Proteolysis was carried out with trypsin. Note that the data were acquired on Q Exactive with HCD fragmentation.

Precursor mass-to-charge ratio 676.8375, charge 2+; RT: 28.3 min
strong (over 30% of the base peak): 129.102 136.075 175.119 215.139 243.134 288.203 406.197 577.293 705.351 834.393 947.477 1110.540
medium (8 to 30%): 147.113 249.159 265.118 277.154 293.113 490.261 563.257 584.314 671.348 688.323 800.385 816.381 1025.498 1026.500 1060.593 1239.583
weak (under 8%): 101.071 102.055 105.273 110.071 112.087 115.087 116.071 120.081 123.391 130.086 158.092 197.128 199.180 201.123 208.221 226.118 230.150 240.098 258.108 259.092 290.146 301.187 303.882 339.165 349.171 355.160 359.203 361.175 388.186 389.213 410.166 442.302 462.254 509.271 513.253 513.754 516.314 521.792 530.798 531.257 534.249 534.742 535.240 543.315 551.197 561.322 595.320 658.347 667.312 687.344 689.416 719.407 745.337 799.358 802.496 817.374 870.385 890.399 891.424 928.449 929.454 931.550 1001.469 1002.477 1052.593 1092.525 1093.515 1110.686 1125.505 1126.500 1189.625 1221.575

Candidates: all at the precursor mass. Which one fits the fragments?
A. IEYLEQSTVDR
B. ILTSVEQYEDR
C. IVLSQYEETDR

Option A.

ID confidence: secure
Marked peaks: 101.071 = imm. Q; 102.055 = imm. E; 112.087 = imm. R-NH3; 136.075 = imm. Y; 158.092 = y1-NH3; 175.119 = y1; 201.123 = internal-TV; 215.139 = a2; 240.098 = internal-EQ-H2O; 243.134 = b2; 249.159 = internal-YL-CO; 258.108 = internal-EQ; 265.118 = internal-EY-CO; 277.154 = internal-YL; 290.146 = y2; 293.113 = internal-EY; 388.186 = b3-H2O; 389.213 = y3; 406.197 = b3; 490.261 = y4; 535.240 = internal-EYLE; 577.293 = y5; 687.344 = y6-H2O; 688.323 = y6-NH3; 705.351 = y6; 816.381 = y7-H2O; 817.374 = y7-NH3; 834.393 = y7; 947.477 = y8; 1092.525 = y9-H2O; 1093.515 = y9-NH3; 1110.540 = y9; 1221.575 = y10-H2O; 1239.583 = y10